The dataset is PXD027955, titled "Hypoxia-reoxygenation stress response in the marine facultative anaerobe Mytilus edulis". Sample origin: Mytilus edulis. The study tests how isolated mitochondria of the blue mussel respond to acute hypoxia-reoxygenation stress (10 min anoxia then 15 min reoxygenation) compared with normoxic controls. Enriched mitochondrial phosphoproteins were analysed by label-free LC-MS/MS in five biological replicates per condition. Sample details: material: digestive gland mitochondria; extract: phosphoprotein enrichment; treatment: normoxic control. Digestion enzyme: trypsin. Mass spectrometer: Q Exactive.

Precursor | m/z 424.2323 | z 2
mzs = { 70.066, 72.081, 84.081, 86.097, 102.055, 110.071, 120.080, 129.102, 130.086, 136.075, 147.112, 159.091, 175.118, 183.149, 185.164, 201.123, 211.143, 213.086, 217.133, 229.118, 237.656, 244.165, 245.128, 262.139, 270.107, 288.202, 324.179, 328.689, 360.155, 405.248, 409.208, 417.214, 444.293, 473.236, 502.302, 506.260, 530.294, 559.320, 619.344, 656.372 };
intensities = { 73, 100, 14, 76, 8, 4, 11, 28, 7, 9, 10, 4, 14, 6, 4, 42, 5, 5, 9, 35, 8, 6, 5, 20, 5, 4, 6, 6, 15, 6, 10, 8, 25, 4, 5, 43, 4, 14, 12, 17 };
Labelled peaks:
147.112 y1 +K
262.139 y2 +D
409.208 y3 +F
506.260 y4 +P
619.344 y5 +L
229.118 b2 +VE
129.102 y1-H2O
130.086 y1-NH3
201.123 a2
183.149 internal LP-CO
211.143 internal LP
217.133 internal PF-CO
245.128 internal PF
360.155 internal PFD
473.236 internal LPFD
70.066 imm. P
72.081 imm. V
84.081 imm. K-NH3
86.097 imm. L/I
102.055 imm. E
120.080 imm. F
Candidates: {"VELPFDK": "firm, 99%"}
PTMs: none | Chemical formula: C40H62N8O12 | Calculated monoisotopic mass: 846.4487 Da | Backbone bonds with an ion: 5 of 6 | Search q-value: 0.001 | Measured neutral mass: 846.450 Da | Order not shown by the fragments: V1-E2